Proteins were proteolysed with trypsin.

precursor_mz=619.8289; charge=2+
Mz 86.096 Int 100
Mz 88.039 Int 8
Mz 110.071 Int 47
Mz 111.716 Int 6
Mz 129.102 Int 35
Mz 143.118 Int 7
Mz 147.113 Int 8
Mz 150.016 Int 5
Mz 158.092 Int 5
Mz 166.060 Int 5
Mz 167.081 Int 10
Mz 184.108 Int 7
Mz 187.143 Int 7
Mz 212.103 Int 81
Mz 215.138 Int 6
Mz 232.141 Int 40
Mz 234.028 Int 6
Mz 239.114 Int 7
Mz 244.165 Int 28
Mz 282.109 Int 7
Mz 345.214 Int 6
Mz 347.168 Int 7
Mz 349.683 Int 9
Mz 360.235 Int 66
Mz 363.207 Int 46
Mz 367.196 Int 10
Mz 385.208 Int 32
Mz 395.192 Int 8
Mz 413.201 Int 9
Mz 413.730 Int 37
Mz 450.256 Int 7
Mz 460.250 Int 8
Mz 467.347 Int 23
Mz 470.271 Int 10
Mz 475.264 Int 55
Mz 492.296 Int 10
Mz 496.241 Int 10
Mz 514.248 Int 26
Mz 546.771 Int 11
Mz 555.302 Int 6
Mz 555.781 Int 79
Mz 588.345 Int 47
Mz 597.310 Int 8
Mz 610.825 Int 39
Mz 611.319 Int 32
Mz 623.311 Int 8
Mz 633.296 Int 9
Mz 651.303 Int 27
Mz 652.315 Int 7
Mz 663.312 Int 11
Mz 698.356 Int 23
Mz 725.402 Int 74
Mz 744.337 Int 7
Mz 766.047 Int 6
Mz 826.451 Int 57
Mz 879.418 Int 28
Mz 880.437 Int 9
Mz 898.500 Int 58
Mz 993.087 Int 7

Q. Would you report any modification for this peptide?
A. Yes, the peptide is modified: cyclisation to pyroglutamate on the N-terminus.

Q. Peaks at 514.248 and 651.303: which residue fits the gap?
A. Delta = 137.055; match: histidine (H) (residue mass 137.059).

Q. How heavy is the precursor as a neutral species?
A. It comes to 1237.643 Da, via (m/z − 1.00728) × 2.

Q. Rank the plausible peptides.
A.
1. (pyro)-QSTITHIDGRK: 0.99

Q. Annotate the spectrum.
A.
mz,ion
86.096,L/I immonium
88.039,D immonium
110.071,H immonium
129.102,y1-H2O
147.113,y1
187.143,internal TI-CO
215.138,internal TI
239.114,internal TH
282.109,b3-H2O
360.235,y3
363.207,y6^2
385.208,a4
395.192,b4-H2O
413.201,b4
413.730,y7^2
470.271,y8^2
475.264,y4
496.241,b5-H2O
514.248,b5
546.771,b10^2
555.302,y10-H2O^2
588.345,y5
610.825,p-H2O^2
611.319,p-NH3^2
623.311,a6
633.296,b6-H2O
651.303,b6
725.402,y6
826.451,y7
879.418,b8

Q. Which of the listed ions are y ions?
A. y1, y3, y4, y5, y6, y7 and y8.

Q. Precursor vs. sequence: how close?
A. The mass error is +1.4 ppm, as the calculated m/z is 619.8280.